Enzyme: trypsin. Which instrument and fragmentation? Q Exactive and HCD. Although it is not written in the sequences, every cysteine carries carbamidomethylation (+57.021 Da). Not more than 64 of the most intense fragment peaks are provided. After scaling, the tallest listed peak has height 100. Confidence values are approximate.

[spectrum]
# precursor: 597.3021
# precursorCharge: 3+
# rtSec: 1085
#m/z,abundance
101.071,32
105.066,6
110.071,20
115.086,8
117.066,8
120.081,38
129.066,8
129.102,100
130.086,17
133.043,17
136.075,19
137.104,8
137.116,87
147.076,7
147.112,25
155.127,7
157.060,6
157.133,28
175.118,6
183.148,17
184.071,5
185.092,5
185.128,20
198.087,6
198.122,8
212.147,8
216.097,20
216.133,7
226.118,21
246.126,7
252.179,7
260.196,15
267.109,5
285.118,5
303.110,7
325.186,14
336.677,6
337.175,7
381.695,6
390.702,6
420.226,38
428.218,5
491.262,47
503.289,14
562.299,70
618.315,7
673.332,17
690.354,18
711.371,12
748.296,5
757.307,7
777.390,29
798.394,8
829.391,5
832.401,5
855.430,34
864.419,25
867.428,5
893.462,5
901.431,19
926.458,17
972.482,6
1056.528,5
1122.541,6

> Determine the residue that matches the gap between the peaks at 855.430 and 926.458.
Difference 71.028, in line with alanine (A) (residue mass 71.037).

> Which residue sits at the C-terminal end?
Lysine (K)

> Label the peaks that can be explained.
101.07 (immonium Q) | 129.10 (y1-H2O) | 130.09 (y1-NH3) | 133.04 (immonium C(cam)) | 147.11 (y1) | 198.09 (int SGA-H2O) | 198.12 (b2-H2O) | 216.10 (int SGA) | 216.13 (b2) | 260.20 (y2) | 303.11 (int AAC) | 325.19 (int PLGG) | 390.70 (b10-H2O^2) | 420.23 (y3) | 428.22 (b11^2) | 491.26 (y4) | 562.30 (y5) | 673.33 (y6-NH3) | 690.35 (y6) | 711.37 (b9) | 777.39 (y7) | 855.43 (b11) | 864.42 (y8) | 926.46 (b12)

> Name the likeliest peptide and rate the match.
KSPLGGGGGSGASSQAACLK (confident)

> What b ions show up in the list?
b2, b9, b11 and b12.

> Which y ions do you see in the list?
y1, y2, y3, y4, y5, y6, y7 and y8.